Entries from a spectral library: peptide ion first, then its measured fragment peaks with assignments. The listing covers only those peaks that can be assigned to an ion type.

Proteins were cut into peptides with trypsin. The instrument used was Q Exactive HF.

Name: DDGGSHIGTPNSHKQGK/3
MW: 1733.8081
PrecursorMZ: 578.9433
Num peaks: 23
129.102 100 y(1)-H2O
130.086 23 y(1)-NH3
147.113 30 y(1)
186.123 12 y(2)-H2O
203.067 16 a(2)
204.134 29 y(2)
231.062 20 b(2)
282.117 6 internal GSH
314.182 12 y(3)-H2O
315.167 15 y(3)-NH3
332.193 15 y(3)
339.141 14 internal NSH
448.240 9 y(8)++
460.288 18 y(4)
541.198 9 a(6)
551.184 11 b(6)-H2O
569.195 18 b(6)
597.345 11 y(5)
682.280 7 b(7)
684.379 9 y(6)
739.295 8 b(8)
840.348 8 b(9)
895.467 16 y(8)
Estimated confidence: near certain, 99%

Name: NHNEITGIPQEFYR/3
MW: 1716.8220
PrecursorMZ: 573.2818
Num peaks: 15
120.081 100 immonium F
136.076 23 immonium Y
175.119 26 y(1)
226.119 24 internal PQ
235.082 14 b(2)-NH3
252.109 32 b(2)
355.161 15 b(6)++
485.252 17 y(3)
495.194 37 b(4)
614.293 33 y(4)
725.325 21 y(5)-NH3
742.350 32 y(5)
749.330 20 b(7)-NH3
766.342 18 b(7)
839.400 83 y(6)
Estimated confidence: near certain, 99%

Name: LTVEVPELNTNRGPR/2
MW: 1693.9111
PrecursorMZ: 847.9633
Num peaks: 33
173.129 15 internal TV-CO
175.119 37 y(1)
183.114 14 internal TV-H2O
187.144 31 a(2)
197.128 38 b(2)-H2O
201.124 41 internal TV
215.139 48 b(2)
227.103 17 internal PE
229.118 68 internal VE
272.171 12 y(2)
296.197 97 b(3)-H2O
314.207 19 b(3)
328.188 9 internal VEV
329.193 30 y(3)
330.165 38 internal TVE
415.256 26 a(4)
425.242 18 b(4)-H2O
429.233 13 internal TVEV
443.249 84 b(4)
464.258 11 y(8)++
485.294 12 y(4)
577.308 28 y(10)++
626.842 27 y(11)++
683.355 11 y(6)-NH3
797.407 13 y(7)-NH3
814.435 12 y(7)
838.963 11 p-H2O++
839.445 12 p-NH3++
910.483 18 y(8)-NH3
927.509 12 y(8)
1136.580 100 y(10)-NH3
1153.606 62 y(10)
1235.638 13 y(11)-NH3
Estimated confidence: near certain, 99%

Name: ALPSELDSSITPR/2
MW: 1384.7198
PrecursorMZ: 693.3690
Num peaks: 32
129.113 10 immonium R
157.097 43 internal PS-CO
157.133 58 a(2)
167.081 40 internal PS-H2O
173.128 12 internal SI-CO
175.119 34 y(1)
185.092 61 internal PS
185.128 14 b(2)
187.144 10 internal IT-CO
197.129 12 internal IT-H2O
201.124 9 internal SI
215.139 9 internal IT
217.081 14 internal SE
255.144 22 y(2)-NH3
272.171 45 y(2)
296.124 50 internal PSE-H2O
314.136 60 internal PSE
330.164 7 internal SEL
373.218 27 y(3)
427.218 15 internal LPSE
445.193 7 internal SELD
486.304 15 y(4)
542.246 18 internal PSELD
573.336 27 y(5)
601.306 7 y(11)++
660.367 98 y(6)
775.394 100 y(7)
888.478 76 y(8)
1017.520 45 y(9)
1086.537 14 y(10)-H2O
1104.556 74 y(10)
1201.607 34 y(11)
Estimated confidence: near certain, 99%

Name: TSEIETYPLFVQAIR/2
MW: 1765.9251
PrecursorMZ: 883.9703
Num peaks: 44
120.081 5 immonium F
136.075 10 immonium Y
161.092 6 a(2)
171.076 25 b(2)-H2O
175.119 15 y(1)
183.149 8 internal PL-CO
189.087 11 b(2)
199.071 6 internal SE-H2O
211.144 8 internal PL
213.087 6 internal ET-H2O
215.139 12 internal EI-CO
217.082 9 internal SE
225.123 3 internal EI-H2O
228.134 3 internal VQ
231.096 4 internal ET
237.122 3 internal TY-CO
243.134 14 internal EI
265.119 4 internal TY
300.119 42 b(3)-H2O
312.155 3 internal SEI-H2O
318.129 23 b(3)
326.171 8 internal IET-H2O
330.165 6 internal SEI
344.182 4 internal IET
358.211 9 internal PLF
359.245 4 y(3)
403.219 4 a(4)
413.204 4 b(4)-H2O
431.212 5 b(4)
457.279 5 internal PLFV
470.273 4 y(4)-NH3
487.298 7 y(4)
542.240 3 b(5)-H2O
585.339 3 internal PLFVQ
586.362 7 y(5)
656.377 3 internal PLFVQA
733.438 7 y(6)
846.516 5 y(7)
926.541 4 y(8)-NH3
943.571 100 y(8)
1106.632 25 y(9)
1207.681 23 y(10)
1318.709 3 y(11)-H2O
1336.729 23 y(11)
Estimated confidence: near certain, 99%

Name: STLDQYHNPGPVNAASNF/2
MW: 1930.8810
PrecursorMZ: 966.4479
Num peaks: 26
120.081 44 immonium F
136.076 51 immonium Y
166.086 17 y(1)
171.076 18 b(2)-H2O
189.087 38 b(2)
257.125 20 internal NAA
263.103 26 y(2)-NH3
280.130 29 y(2)
284.159 31 b(3)-H2O
311.172 36 internal PVN
350.133 13 y(3)-NH3
367.162 16 y(3)
382.209 17 internal PVNA
415.172 15 internal YHN
417.201 17 b(4)
465.247 23 internal PGPVN
536.283 37 internal PGPVNA
708.317 14 b(6)
817.378 22 a(7)
818.370 13 b(16)-NH3++
845.377 46 b(7)
931.430 24 a(8)
959.420 100 b(8)
973.465 22 y(10)
1113.489 45 b(10)
1309.615 17 b(12)
Estimated confidence: near certain, 99%